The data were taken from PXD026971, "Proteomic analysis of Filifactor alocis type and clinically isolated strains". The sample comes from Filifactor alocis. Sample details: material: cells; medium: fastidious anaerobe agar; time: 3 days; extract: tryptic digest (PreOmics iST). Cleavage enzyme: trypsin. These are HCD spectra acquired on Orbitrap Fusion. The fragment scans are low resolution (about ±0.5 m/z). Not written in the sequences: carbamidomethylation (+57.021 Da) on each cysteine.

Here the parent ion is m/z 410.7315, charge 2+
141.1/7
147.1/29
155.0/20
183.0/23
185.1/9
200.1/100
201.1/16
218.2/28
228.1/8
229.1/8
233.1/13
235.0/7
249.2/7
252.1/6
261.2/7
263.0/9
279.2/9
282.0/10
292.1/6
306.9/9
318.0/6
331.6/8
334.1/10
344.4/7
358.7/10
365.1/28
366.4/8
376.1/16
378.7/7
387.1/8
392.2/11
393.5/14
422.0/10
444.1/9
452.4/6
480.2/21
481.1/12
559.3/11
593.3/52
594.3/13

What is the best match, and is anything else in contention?
NIIDFAK
Reliability: high, 98%

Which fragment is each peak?
ion	m/z
y1+	147.1
a2+	200.1
y2+	218.2
b2+	228.1
y3+	365.1
y4+	480.2
y5+	593.3
y5+ isotope	594.3

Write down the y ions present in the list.
y1, y2, y3, y4 and y5.